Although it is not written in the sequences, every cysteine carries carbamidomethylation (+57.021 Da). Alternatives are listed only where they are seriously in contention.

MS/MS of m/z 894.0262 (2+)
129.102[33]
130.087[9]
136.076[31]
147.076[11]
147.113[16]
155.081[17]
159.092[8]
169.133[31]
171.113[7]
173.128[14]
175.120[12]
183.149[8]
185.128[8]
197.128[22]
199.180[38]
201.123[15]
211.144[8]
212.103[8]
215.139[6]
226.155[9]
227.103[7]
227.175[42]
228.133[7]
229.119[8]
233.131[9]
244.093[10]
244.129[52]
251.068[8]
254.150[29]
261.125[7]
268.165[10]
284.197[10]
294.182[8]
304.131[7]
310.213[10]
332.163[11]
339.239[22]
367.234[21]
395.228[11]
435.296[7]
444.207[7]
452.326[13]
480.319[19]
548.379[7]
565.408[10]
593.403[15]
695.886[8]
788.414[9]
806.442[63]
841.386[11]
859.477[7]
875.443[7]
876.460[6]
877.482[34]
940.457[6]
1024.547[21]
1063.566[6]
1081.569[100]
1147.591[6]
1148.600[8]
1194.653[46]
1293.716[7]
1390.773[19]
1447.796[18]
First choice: LLLGPVLGFAPNSLTFK [firm]
Formula: C87H139N19O21 | Calculated mass: 1786.0393 Da | Mass error: -0.8 ppm | Bond coverage: 12 of 16 | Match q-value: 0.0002
Peaks accounted for:
y10	1081.569
y7	806.442
y11	1194.653
b2	227.175
a2	199.180
y8	877.482
y1-H2O	129.102
int PV-CO	169.133
int GPV	254.150
int PV	197.128
y9	1024.547
int LGPV	367.234
y13	1390.773
y14	1447.796
int GP	155.081
y1	147.113
b6	593.403
int SL	201.123
int SL-CO	173.128
y3	395.228
a6	565.408
int LLG	284.197
int LGP	268.165
int PVL	310.213
y1-NH3	130.087
y2	294.182
int PN	212.103
y13++	695.886
int LG	171.113
y12	1293.716
y10-H2O	1063.566
int LT	215.139

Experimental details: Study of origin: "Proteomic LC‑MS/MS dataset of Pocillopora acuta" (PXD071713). The sample analysed here came from Pocillopora acuta. The sample: material: whole larvae (pool of 10); time: stage 4 settler. Digestion enzyme: trypsin. Fragmentation: HCD; instrument: Q Exactive HF.